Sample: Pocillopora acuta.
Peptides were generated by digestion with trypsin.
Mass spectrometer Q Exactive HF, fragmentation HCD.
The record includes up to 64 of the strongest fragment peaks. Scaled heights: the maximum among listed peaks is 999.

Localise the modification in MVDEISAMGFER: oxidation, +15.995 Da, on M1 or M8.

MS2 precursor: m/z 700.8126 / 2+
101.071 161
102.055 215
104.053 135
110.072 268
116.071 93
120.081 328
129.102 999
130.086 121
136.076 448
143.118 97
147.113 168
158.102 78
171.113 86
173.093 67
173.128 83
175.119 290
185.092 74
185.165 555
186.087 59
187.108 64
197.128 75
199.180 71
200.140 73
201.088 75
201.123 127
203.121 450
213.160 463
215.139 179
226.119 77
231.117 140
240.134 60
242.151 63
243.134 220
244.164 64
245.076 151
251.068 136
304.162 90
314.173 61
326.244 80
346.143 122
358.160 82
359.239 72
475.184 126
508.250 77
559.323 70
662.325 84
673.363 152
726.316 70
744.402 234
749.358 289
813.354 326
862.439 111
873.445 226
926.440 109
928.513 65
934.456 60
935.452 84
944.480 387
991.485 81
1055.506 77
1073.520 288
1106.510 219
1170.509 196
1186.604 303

When tested against b2 at 231.117, y7 at 813.354 and y10 at 1170.509, the placement at M8 holds and the placement at M1 does not. The position is M8, as in MVDEISAM(+15.99)GFER.

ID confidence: 0.99
What each peak is:
imm E	102.06
imm M	104.05
imm F	120.08
y1	175.12
a2	203.12
b2	231.12
y2	304.16
b3	346.14
internal-DEI	358.16
b4	475.18
y4	508.25
y6-CH4SO	662.33
y6	726.32
y7-CH4SO	749.36
y7	813.35
y8-CH4SO	862.44
y8	926.44
y9-CH4SO	991.49
y10-CH4SO	1106.51
y10	1170.51